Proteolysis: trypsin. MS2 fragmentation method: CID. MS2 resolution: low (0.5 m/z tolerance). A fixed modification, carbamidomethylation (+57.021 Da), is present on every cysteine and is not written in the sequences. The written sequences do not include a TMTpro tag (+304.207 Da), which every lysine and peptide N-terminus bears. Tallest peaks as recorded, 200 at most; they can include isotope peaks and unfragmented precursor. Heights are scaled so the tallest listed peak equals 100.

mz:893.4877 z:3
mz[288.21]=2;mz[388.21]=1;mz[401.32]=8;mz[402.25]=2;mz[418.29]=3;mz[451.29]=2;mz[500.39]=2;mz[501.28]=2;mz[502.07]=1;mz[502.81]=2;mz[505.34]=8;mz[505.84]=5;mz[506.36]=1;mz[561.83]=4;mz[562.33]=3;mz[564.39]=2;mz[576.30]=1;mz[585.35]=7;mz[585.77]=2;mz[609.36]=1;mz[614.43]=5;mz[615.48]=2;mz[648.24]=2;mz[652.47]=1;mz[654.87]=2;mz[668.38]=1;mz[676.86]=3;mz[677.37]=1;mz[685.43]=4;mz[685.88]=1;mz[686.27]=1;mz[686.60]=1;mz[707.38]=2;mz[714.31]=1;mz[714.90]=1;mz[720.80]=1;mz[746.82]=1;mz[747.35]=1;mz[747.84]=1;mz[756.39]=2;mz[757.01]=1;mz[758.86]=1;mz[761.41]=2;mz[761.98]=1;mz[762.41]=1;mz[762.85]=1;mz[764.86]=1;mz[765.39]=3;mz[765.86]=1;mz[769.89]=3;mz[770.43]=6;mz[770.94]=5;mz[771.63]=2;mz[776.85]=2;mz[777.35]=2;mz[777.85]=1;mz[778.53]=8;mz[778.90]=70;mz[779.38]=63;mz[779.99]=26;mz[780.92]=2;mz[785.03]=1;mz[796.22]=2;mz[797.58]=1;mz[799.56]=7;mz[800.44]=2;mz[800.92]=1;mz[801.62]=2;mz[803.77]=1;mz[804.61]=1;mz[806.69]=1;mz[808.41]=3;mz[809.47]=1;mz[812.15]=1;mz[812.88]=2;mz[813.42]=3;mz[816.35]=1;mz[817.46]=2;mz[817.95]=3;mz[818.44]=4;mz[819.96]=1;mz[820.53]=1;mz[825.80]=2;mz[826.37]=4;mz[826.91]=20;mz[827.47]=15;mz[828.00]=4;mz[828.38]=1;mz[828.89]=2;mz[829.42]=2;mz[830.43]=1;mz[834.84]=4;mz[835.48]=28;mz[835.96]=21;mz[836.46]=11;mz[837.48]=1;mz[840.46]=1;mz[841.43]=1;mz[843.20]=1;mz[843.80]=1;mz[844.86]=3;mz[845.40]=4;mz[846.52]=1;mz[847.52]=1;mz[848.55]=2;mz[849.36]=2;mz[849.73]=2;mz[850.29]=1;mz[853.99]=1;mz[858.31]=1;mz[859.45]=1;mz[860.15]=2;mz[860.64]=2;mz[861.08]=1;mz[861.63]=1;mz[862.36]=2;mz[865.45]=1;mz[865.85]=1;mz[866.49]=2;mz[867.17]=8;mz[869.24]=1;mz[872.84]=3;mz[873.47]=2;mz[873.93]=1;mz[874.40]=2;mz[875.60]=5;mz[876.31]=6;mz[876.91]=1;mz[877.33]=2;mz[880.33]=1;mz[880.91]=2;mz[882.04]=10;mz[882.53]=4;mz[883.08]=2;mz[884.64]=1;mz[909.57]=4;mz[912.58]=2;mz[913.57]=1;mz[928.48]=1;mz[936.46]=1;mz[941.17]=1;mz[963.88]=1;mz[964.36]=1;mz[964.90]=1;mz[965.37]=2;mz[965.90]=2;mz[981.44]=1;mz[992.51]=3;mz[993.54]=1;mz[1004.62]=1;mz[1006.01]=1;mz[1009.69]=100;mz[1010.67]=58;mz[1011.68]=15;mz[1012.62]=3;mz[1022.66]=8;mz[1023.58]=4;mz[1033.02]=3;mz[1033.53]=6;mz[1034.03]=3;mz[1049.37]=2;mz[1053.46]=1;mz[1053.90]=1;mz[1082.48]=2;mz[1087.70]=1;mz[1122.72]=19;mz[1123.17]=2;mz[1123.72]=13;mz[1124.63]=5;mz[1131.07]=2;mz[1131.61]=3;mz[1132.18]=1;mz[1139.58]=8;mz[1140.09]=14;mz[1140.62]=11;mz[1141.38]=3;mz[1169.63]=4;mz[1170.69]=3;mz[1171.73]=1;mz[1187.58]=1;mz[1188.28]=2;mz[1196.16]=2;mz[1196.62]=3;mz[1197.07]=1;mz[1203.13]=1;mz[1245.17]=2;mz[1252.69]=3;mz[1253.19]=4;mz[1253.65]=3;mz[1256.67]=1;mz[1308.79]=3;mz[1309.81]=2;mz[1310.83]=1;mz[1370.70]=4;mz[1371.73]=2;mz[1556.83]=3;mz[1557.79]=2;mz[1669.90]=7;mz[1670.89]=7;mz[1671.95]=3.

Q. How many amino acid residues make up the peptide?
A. 21 amino acid residues.

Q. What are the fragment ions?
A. y3 +LLR 401.32 | y4 +V 500.39 | y5 +N 614.43 | y6 +A 685.43 | y7 +N 799.56 | y9 +PL 1009.69 | y10 +L 1122.72 | y10^2 561.83 | y11 +W 1308.79 | b1 +L 418.29 | b2 +S 505.34 | b4 +SD 707.38 | b5 +T 808.41 | b6 +T 909.57 | b7 +L 1022.66 | b8 +M(ox) 1169.63 | b10 +SN 1370.70 | b11 +W 1556.83 | b11^2 778.90 | b12 +L 1669.90 | b12^2 835.48 | b18^2 1139.58 | b20^2 +LL 1252.69 | b12-H2O^2 or b12-NH3^2 826.91 | y3 13C 402.25 | y5 13C 615.48 | y7 13C 800.44 | b5 13C 809.47 | y9 13C 1010.67 | b7 13C 1023.58 | b8 13C 1170.69 | y11 13C 1309.81 | b10 13C 1371.73 | b11 13C 1557.79 | b12 13C 1670.89

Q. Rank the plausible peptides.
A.
- LSSDTTLM(ox)SNWLPLNANVLLR - very high, 99%

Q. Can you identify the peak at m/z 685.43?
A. The identity of the m/z 685.43 peak is y6: the last 6 residues (ANVLLR), charge 1+.

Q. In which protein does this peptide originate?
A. Antigen peptide transporter 2 (TAP2, Q03519), residues 253 to 273.

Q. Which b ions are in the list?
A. b1, b2, b4, b5, b6, b7, b8, b10, b11, b12, b18 and b20.